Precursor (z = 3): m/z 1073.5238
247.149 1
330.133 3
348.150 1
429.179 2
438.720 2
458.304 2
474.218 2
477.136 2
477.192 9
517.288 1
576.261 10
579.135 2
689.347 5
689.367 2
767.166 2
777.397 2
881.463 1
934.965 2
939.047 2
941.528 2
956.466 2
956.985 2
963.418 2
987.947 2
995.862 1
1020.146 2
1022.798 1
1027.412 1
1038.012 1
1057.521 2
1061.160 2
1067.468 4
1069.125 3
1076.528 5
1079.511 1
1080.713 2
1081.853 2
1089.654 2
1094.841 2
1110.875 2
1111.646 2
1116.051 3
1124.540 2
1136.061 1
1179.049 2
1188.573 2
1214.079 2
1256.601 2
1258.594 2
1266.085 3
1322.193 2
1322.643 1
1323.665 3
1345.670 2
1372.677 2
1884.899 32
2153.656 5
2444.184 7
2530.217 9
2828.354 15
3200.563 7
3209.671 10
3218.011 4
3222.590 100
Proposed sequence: (ac)-SEAFVLSPDFNPAETSSGVRPLATADRGER (uncertain)
Explained peaks: b5 = 576.261, b4 = 477.192, y24 = 2530.217, b6 = 689.347, b3 = 330.133, b21²⁺ = 1116.051, b24²⁺ = 1258.594, y15-H2O²⁺ = 777.397, y24-H2O²⁺ = 1256.601, y4 = 517.288

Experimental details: Sample species: Caulobacter vibrioides NA1000. Digestion enzyme: trypsin. The data come from timsTOF Pro.